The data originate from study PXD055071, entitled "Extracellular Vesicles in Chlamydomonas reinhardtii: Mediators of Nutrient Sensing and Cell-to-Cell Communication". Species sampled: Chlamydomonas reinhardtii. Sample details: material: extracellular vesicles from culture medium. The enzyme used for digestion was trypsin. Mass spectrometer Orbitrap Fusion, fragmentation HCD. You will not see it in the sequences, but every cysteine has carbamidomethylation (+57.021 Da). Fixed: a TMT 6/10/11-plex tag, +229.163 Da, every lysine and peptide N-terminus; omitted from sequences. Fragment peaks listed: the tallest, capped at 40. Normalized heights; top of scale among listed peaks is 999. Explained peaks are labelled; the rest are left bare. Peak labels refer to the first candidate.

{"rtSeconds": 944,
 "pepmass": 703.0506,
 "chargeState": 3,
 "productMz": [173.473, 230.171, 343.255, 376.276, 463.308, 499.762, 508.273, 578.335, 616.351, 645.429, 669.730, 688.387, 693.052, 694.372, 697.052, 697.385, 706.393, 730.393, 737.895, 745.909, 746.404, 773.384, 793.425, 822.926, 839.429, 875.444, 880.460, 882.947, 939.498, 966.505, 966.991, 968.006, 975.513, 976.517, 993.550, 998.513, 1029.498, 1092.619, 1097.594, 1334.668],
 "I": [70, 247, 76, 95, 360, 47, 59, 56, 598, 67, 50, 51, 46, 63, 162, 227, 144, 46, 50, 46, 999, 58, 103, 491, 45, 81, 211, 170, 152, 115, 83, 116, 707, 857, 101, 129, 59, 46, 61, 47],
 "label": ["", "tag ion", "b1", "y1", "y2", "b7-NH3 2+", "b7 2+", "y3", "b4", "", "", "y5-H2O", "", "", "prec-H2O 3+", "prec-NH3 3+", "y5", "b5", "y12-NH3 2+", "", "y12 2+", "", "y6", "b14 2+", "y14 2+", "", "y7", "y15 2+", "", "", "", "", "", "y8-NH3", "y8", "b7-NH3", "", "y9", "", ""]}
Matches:
  LSADNREVLSSGADSK - firm, 99%
Modifications: only the fixed ones; Formula: C82[13C]8H153N23[15N]2O32; Mass error: -1.1 ppm; Matched intensity: 75%; Bond coverage: 12 of 15; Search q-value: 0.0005; Source protein: Ion transport domain-containing protein (CHLRE_10g434600v5, A0A2K3DA34); Species: Chlamydomonas reinhardtii; Precursor neutral mass: 2106.130 Da; Stretches of unproven order: A3-D4, R6-E7, G12-A13